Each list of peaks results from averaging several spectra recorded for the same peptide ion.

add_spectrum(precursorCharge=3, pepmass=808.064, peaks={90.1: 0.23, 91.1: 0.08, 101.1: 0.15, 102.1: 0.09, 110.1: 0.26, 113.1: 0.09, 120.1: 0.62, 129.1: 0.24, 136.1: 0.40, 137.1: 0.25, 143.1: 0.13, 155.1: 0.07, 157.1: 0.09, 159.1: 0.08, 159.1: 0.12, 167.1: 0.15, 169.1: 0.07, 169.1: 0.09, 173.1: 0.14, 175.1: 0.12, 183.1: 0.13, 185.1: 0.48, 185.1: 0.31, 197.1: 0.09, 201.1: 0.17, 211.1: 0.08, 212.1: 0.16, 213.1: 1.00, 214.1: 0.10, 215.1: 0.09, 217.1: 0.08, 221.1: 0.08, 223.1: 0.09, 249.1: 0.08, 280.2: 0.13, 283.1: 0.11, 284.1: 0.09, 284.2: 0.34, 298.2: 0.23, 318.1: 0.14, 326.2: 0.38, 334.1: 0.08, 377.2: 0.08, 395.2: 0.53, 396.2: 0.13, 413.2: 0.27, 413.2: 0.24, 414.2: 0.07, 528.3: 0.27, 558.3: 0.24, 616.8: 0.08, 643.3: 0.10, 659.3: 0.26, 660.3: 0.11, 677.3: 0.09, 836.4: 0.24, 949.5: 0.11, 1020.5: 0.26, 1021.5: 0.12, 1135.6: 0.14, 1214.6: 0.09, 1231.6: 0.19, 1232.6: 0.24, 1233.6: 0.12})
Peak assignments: Imm-F at 120.1; Imm-Y at 136.1; b2-H2O at 155.1; y2++ at 159.1; b2 at 173.1; y1 at 217.1; y3++ at 223.1; y2-H2O at 298.2
Sequences that fit: {"DGISYTFS[+42.0106]IVPNALGK[+42.0106]DDEVR[+42.0106]": "low"}

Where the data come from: The sample was taken from Escherichia coli. Note that fragmentation was by HCD. Fragments were measured at unit resolution, so match them within 0.5 m/z.